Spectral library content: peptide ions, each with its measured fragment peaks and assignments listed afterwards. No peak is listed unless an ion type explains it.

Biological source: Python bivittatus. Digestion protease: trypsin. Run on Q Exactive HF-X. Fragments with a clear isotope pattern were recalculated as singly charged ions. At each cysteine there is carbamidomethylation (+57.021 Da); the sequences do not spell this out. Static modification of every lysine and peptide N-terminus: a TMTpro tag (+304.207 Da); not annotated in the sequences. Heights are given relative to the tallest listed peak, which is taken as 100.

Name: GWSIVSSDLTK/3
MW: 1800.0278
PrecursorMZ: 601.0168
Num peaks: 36
157.0609 5 int SS-H2O
159.0918 3 W immonium
159.1129 2 int VS-CO
169.0972 3 int VS-H2O
175.0715 3 int SS
187.1077 8 int VS
201.1236 5 int SI
215.1391 3 int LT
272.0877 10 int SSD-H2O
290.0983 10 int SSD
305.2144 6 intact tag
362.2359 6 b1+
381.7376 3 y4-H2O++
389.1664 3 int VSSD
451.3201 57 y1+
520.3203 3 a2+
534.3573 2 y2-H2O+
548.3152 12 b2+
552.3680 81 y2+
607.3519 4 a3+
617.3369 37 b3-H2O+
635.3475 78 b3+
647.4421 4 y3-H2O+
665.4517 18 y3+
720.4367 19 a4+
730.4208 26 b4-H2O+
748.4316 100 b4+
762.4678 3 y4-H2O+
780.4788 9 y4+
847.4994 34 b5+
867.5112 7 y5+
916.5219 4 b6-H2O+
934.5314 9 b6+
936.5319 5 y6-H2O+
954.5430 9 y6+
1136.5911 20 b8+
Probability correct: 0.99

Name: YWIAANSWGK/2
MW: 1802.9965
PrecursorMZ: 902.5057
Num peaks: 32
136.0757 5 Y immonium
159.0916 6 W immonium
305.2144 41 intact tag
440.2829 32 a1+
451.3202 39 y1+
468.2779 94 b1+
508.3417 57 y2+
626.3632 20 a2+
654.3573 78 b2+
694.4213 28 y3+
739.4465 15 a3+
767.4415 63 b3+
781.4534 33 y4+
838.4791 48 b4+
878.4728 4 y5-NH3+
895.4969 29 y5+
909.5158 29 b5+
966.5332 36 y6+
995.5611 3 a6+
1020.5440 3 y7-NH3+
1023.5581 22 b6+
1037.5702 55 y7+
1082.5959 3 a7+
1092.5822 6 b7-H2O+
1110.5914 18 b7+
1150.6553 21 y8+
1268.6779 6 a8+
1278.6562 6 b8-H2O+
1296.6666 4 b8+
1336.7361 22 y9+
1353.6917 6 b9+
1804.0043 100 parent+
Probability correct: 0.99

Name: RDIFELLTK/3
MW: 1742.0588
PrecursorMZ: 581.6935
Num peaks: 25
120.0810 13 F immonium
305.2145 6 intact tag
451.3199 24 y1+
552.3676 41 y2+
559.3163 5 b2-NH3+
576.3419 16 b2+
665.4517 18 y3+
672.3994 10 b3-NH3+
778.5357 8 y4+
808.4998 5 a4+
819.4688 6 b4-NH3+
836.4935 6 b4+
907.5784 3 y5+
937.5424 16 a5+
948.5111 11 b5-NH3+
965.5372 66 b5+
1050.6256 16 a6+
1061.5942 6 b6-NH3+
1078.6213 40 b6+
1163.7111 10 a7+
1191.7054 26 b7+
1264.7567 5 y8-H2O+
1274.7426 7 b8-H2O+
1292.7518 9 b8+
1743.0642 100 parent+
Probability correct: 0.99